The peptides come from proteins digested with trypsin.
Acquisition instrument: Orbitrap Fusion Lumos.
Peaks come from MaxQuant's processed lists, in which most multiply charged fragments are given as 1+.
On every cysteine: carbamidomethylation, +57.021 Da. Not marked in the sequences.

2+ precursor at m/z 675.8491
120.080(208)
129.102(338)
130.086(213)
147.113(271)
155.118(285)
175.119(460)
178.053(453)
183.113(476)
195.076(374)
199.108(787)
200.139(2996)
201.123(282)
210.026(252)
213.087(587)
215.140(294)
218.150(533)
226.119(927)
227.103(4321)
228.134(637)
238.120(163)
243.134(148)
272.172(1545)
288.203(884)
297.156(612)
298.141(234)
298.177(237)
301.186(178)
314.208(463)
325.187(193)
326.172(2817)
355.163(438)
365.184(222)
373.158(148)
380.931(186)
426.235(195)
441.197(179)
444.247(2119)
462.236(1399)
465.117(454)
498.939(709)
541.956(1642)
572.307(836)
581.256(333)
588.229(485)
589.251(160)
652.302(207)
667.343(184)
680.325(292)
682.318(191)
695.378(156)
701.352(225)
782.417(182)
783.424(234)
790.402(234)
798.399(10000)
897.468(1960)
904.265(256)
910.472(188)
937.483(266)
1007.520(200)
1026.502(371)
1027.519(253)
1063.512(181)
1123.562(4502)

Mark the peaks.
129.102 is y1-H2O, 130.086 is y1-NH3, 147.113 is y1, 199.108 is int(PE-CO), 200.139 is a2, 201.123 is y2-NH3, 218.150 is y2, 226.119 is int(GAP), 227.103 is int(PE), 228.134 is b2, 298.141 is int(APE), 325.187 is b3, 326.172 is int(PEV), 355.163 is int(PEGA), 426.235 is y4-H2O, 444.247 is y4, 572.307 is y6, 581.256 is int(PEGAPE), 667.343 is precursor-NH3 2+, 701.352 is y7, 798.399 is y8, 897.468 is y9, 1026.502 is y10, 1123.562 is y11

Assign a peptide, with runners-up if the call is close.
NLPEVPEGAPEAK, probability 99%